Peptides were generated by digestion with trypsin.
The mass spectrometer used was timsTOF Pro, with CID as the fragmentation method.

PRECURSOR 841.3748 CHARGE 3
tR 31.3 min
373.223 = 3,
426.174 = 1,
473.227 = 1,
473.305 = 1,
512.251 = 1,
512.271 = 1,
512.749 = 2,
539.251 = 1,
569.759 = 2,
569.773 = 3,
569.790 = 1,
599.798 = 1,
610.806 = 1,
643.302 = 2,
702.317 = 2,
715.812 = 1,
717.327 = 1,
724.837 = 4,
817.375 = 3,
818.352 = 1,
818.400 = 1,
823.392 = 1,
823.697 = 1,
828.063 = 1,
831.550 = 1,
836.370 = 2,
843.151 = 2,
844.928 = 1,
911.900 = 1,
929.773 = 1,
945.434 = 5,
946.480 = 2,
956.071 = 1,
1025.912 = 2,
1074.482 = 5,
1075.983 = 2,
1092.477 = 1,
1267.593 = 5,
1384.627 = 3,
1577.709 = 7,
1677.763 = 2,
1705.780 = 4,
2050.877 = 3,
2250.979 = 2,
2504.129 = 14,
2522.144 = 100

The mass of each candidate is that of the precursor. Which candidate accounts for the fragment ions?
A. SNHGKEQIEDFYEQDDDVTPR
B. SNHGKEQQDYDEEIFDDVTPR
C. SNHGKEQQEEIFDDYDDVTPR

Option A. b and y ions matched in the spectrum: 13 for A, 4 for B and 4 for C.

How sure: 0.99
Peaks accounted for:
- y3, 373.223
- y8++, 473.227
- b9++, 512.251
- b10++, 569.759
- b11++, 643.302
- b12-H2O++, 715.812
- b12++, 724.837
- y7, 817.375
- y8, 945.434
- b17++, 1025.912
- y9, 1074.482
- y18++, 1092.477
- b11-H2O, 1267.593
- y11, 1384.627
- b13, 1577.709
- a14, 1677.763
- b14, 1705.780
- b17, 2050.877
- b19, 2250.979
- parent, 2522.144